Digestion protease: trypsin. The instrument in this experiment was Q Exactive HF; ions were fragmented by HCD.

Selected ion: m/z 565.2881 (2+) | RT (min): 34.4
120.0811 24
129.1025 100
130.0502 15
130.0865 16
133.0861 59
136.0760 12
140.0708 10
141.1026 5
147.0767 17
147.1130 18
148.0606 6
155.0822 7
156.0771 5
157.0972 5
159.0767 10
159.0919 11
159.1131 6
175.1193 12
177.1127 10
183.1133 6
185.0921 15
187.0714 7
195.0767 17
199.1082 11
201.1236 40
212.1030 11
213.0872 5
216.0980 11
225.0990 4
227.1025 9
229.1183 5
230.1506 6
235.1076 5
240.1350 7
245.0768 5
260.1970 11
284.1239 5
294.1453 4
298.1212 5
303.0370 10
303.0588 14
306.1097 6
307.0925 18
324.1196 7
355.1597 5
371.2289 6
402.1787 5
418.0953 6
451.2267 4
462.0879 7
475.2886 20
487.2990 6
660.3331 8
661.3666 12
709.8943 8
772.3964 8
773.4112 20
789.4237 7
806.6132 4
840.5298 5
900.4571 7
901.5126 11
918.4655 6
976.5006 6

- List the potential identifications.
  NPEQWSQLK
Posterior probability: 0.99
Close rivals: -

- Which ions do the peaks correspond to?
  129.10 = y1-H2O; 475.29 = y4; 147.11 = y1; 195.08 = b2-NH3; 130.09 = y1-NH3; 661.37 = y5; 159.09 = imm. W; 260.20 = y2; 212.10 = b2; 772.40 = y6-NH3; 900.46 = y7-H2O; 324.12 = b3-NH3; 789.42 = y6; 371.23 = y3-NH3; 918.47 = y7; 402.18 = internal QWS; 355.16 = internal PEQ; 451.23 = y7-NH3^2

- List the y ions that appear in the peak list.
  y1, y2, y4, y5, y6 and y7.

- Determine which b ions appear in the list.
  b2.